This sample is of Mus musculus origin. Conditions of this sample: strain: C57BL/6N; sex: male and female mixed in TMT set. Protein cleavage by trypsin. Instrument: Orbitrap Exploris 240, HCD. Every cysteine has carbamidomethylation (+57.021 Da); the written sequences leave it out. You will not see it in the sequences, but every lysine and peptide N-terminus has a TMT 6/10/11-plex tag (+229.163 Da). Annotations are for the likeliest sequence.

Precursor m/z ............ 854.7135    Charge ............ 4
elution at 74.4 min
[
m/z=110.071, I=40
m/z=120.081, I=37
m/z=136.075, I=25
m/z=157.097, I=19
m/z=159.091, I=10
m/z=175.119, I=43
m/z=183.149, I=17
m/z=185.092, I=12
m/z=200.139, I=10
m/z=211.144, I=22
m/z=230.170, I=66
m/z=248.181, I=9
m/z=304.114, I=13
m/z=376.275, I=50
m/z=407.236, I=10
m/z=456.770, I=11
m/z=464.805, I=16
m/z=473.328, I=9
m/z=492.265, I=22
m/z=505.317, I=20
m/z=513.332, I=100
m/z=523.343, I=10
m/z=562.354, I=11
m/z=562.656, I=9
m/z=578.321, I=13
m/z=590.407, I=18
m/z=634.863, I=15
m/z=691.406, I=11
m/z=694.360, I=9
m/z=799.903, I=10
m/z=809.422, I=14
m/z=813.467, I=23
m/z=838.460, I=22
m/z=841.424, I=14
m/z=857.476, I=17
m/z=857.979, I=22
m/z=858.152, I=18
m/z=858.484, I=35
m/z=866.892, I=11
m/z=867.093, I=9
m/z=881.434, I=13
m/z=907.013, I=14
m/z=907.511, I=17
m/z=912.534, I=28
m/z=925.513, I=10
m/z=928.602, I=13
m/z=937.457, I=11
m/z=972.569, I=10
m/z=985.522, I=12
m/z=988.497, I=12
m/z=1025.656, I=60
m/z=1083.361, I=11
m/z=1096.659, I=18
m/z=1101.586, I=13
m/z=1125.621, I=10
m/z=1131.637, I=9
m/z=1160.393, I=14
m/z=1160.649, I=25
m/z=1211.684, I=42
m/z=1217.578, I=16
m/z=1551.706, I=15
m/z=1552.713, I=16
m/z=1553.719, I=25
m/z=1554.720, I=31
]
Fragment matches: 175.119 (y1) | 937.457 (y8) | 578.321 (b6²⁺) | 634.863 (b7²⁺) | 691.406 (b8²⁺) | 857.476 (b11²⁺) | 907.013 (b12²⁺) | 110.071 (immonium H) | 120.081 (immonium F) | 230.170 (whole tag) | 857.979 (b11²⁺ iso1) | 858.484 (b11²⁺ iso2) | 907.511 (b12²⁺ iso1)
Assignment: MQKDGHLLFGQVPLVEIDGMMLTQTR [0.90]
Modifications: only the fixed ones
Formula: C145[13C]8H253N37[15N]2O42S3
Share of listed intensity explained: 26%
Backbone bonds with an ion: 7 of 25
Organism: Mus musculus
Neutral mass: 3414.825 Da
Order taken from the database: M1-H6, F9-Q11, P13-D18, G19-T25
Probable co-eluting peptide: FDTTFFLCCLR/2 at m/z 854.93, with 492.265 (b2) | 694.360 (b4) | 841.424 (b5) | 988.497 (b6) | 1101.586 (b7) | 1217.578 (y9)